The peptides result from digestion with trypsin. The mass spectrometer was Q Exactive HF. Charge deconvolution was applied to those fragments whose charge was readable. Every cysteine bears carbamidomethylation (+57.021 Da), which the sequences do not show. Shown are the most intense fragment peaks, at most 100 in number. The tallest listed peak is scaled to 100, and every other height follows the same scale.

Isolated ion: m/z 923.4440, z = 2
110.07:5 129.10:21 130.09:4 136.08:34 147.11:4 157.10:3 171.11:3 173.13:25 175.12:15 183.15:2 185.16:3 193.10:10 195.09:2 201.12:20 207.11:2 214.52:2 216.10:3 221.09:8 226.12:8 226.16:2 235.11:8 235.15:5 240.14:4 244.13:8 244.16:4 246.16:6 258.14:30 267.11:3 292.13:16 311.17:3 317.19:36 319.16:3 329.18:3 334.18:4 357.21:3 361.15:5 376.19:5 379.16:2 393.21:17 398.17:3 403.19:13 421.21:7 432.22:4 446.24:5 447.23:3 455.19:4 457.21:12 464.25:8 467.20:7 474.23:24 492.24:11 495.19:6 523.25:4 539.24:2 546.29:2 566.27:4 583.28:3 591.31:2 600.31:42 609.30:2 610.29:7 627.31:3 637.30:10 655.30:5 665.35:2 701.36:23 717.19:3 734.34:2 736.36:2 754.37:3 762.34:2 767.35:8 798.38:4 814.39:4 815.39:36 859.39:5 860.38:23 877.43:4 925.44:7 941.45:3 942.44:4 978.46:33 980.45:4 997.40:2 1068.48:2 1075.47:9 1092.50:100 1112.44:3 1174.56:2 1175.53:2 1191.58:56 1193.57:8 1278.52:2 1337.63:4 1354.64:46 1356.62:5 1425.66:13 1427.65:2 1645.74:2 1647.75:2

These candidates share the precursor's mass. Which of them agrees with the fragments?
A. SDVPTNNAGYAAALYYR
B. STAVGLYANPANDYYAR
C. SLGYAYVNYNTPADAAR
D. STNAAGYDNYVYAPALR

SLGYAYVNYNTPADAAR, listed as C.

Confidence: 99%
Peak identities:
y1: 175.12
y2: 246.16
y3: 317.19
y4: 432.22
y6: 600.31
y7: 701.36
y8: 815.39
y9: 978.46
y10: 1092.50
y11: 1191.58
y12: 1354.64
y13: 1425.66
y15: 1645.74
b2: 201.12
b3: 258.14
b4: 421.21
b5: 492.24
b6: 655.30
b7: 754.37
y6-NH3: 583.28
y8-NH3: 798.38
y10-NH3: 1075.47
b3-H2O: 240.14
b4-H2O: 403.19
b5-H2O: 474.23
b6-H2O: 637.30
b7-H2O: 736.36
a2: 173.13
a4: 393.21
a5: 464.25
a6: 627.31
internal LG: 171.11
internal GY-CO: 193.10
internal YA-CO: 207.11
internal NT: 216.10
internal GY: 221.09
internal YA: 235.11
internal GYA: 292.13
internal LGY: 334.18
internal YNT-H2O: 361.15
internal YNT: 379.16
internal YAY: 398.17
internal GYAY: 455.19
immonium Y: 136.08